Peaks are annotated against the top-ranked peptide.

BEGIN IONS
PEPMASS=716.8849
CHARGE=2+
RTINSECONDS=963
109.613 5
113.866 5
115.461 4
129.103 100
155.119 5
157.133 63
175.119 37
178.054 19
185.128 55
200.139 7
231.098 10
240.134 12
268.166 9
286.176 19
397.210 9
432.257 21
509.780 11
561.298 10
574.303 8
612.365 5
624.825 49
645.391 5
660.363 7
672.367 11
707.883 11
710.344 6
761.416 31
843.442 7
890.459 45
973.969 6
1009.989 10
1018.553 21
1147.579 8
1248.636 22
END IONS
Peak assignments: 157.133 [a2+], 175.119 [y1+], 185.128 [b2+], 231.098 [internal TE], 268.166 [b3-H2O+], 286.176 [b3+], 397.210 [b4-H2O+], 432.257 [y3+], 509.780 [y8++], 561.298 [y4+], 574.303 [y9++], 624.825 [y10++], 660.363 [y5+], 707.883 [precursor-H2O++], 761.416 [y6+], 890.459 [y7+], 1018.553 [y8+], 1248.636 [y10+]
Putative peptide: AITEKETVEKER (99%)
Modified residues: none
Error: -1.2 ppm
Matched intensity: 67%
Bond coverage: 9 of 11
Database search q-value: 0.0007
From protein: Secretogranin-3 (Scg3, P47867)
Position in protein: 83-94
Measured neutral mass: 1431.755 Da
Stretches of unproven order: A1-I2, K10-E11

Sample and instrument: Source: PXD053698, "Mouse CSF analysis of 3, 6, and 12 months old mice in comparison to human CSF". Organisms in this study: Homo sapiens and Mus musculus. 5 µl CSF digested with LysC/trypsin in deoxycholate buffer, reduced/alkylated, STAGE-tip C18 desalted; nanoLC C18 30 cm column, 200 min gradient, Q Exactive top-10 data-dependent acquisition, label-free quantification. Recorded for this sample: material: cerebrospinal fluid. Protease: trypsin. Fragmentation was carried out by HCD, with Q Exactive as the instrument.